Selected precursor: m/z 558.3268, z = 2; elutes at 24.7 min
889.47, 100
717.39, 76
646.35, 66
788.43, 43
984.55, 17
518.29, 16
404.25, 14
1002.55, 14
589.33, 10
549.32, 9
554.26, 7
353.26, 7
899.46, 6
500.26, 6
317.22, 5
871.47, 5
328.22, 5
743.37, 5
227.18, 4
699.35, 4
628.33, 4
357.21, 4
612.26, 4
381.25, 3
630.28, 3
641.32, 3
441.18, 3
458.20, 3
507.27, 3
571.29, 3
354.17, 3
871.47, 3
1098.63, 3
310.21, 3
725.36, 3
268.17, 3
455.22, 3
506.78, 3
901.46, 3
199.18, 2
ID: ILTAAGANSGLK
Certainty: 99%
Modifications: none
Chemical formula: C48H86N14O16
Calculated monoisotopic mass: 1114.6346 Da
Mass error: +4.0 ppm
Bonds covered: 9 of 11
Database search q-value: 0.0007
From protein: OmpW family outer membrane cation channel (ompW, A0A0H3C811)
Location: 49-60
Observed mass: 1114.639 Da
Peptide ends: one end was not made by the enzyme
Order not fixed by the main ion series: G10-K12
Assignments:
889.47, 100 y10
717.39, 76 y8
646.35, 66 y7
788.43, 43 y9
984.55, 17 y11-H2O
518.29, 16 y5
404.25, 14 y4
1002.55, 14 y11
589.33, 10 y6
549.32, 9 prec-H2O++
554.26, 7 ?
353.26, 7 ?
899.46, 6 ?
500.26, 6 ?
317.22, 5 y3
871.47, 5 y10-H2O
328.22, 5 b3
743.37, 5 ?
227.18, 4 b2
699.35, 4 ?
628.33, 4 ?
357.21, 4 int(LTAA)
612.26, 4 ?
381.25, 3 b4-H2O
630.28, 3 ?
641.32, 3 ?
441.18, 3 ?
458.20, 3 ?
507.27, 3 ?
571.29, 3 ?
354.17, 3 ?
871.47, 3 ?
1098.63, 3 ?
310.21, 3 b3-H2O
725.36, 3 ?
268.17, 3 ?
455.22, 3 ?
506.78, 3 ?
901.46, 3 ?
199.18, 2 a2

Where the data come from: Material from Caulobacter vibrioides NA1000 was analysed. The sample: strain: NA1000; material: whole cells. Protease: trypsin. Acquisition instrument: timsTOF Pro.